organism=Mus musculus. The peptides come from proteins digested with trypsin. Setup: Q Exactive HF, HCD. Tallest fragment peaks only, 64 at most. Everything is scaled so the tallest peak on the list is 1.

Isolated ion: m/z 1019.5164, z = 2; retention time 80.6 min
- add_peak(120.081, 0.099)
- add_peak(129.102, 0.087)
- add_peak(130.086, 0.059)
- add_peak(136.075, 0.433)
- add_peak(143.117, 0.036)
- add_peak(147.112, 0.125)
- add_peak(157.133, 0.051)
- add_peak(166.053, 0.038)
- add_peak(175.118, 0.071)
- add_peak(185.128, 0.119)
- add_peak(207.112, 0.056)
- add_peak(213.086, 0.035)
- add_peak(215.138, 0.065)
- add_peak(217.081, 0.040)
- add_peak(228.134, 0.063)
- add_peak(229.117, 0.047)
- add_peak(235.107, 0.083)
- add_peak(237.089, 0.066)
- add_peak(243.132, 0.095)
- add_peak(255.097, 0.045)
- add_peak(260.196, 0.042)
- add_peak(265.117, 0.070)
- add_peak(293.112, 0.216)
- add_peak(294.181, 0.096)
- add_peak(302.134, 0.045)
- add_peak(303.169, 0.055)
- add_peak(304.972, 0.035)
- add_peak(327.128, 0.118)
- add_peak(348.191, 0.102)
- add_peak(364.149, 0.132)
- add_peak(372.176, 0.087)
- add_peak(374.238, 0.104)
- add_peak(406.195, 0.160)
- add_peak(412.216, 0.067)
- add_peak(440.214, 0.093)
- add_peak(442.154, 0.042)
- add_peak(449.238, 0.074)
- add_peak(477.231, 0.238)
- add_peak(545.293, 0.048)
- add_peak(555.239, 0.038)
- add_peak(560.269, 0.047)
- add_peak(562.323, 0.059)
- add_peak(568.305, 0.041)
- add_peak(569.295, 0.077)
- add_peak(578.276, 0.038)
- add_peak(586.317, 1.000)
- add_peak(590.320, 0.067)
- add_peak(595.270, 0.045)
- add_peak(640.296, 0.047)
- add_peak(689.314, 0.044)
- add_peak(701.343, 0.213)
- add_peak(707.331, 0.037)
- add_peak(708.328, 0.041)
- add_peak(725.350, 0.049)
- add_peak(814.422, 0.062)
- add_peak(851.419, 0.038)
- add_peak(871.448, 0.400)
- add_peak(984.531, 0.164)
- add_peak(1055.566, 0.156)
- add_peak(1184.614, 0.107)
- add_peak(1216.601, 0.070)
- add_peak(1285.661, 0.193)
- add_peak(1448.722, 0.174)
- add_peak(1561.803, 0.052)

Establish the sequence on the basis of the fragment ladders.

The precursor's neutral mass is 2037.018 Da, given m/z 1019.5164 and charge 2+.

Take water plus a proton (19.018) as the start and read the y series from the C-terminus:
y1 147.112: +128.094 = K
y2 260.196: +113.084 = L/I
y3 374.238: +114.042 = N
y5 586.317: +212.079 = a gap consistent with D + P
y6 701.343: +115.026 = D
y7 814.422: +113.079 = L/I
y8 871.448: +57.026 = G
y9 984.531: +113.083 = L/I
y10 1055.566: +71.035 = A
y11 1184.614: +129.048 = E
y12 1285.661: +101.047 = T
y13 1448.722: +163.061 = Y
y14 1561.803: +113.081 = L/I
Going from the last y ion to the whole peptide (MH+): 476.22 = an open gap

b fragments, read from the N-terminus, starting with one proton (1.007):
b2 185.128: +184.121 = a gap consistent with A + L/I
b3 348.191: +163.063 = Y
b4 477.231: +129.040 = E
b5 590.320: +113.089 = L/I

Partial sequence: [184.121 Da]YELYTEALGLD[212.079 Da]NLK. Each L may be isoleucine.

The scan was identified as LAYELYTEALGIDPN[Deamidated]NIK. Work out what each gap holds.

The gap of 184.121 is LA, calculated 184.121.
The gap of 212.079 is PN[Deamidated], calculated 212.080.
The whole peptide comes to 2037.031 Da, against 2037.018 measured.

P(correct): 0.90
Other possibilities: LAYELYTEALGIDPNN[Deamidated]IK - 0.05
Annotation (top candidate):
  147.11 y1
  260.20 y2
  374.24 y3
  586.32 y5
  701.34 y6
  814.42 y7
  871.45 y8
  984.53 y9
  1055.57 y10
  1184.61 y11
  1285.66 y12
  1448.72 y13
  1561.80 y14
  185.13 b2
  348.19 b3
  477.23 b4
  590.32 b5
  129.10 y1-18
  130.09 y1-17
  569.30 y5-17
  157.13 a2
  449.24 a4
  562.32 a5
  207.11 internal-AY-28
  213.09 internal-DP
  215.14 internal-EL-28
  228.13 internal-NI
  229.12 internal-ID
  235.11 internal-AY
  243.13 internal-EL
  265.12 internal-YT
  293.11 internal-YE
  302.13 internal-TEA
  327.13 internal-PN[Deamidated]N
  364.15 internal-AYE
  406.20 internal-YEL
  440.21 internal-PN[Deamidated]NI
  442.15 internal-DPN[Deamidated]N
  136.08 immonium Y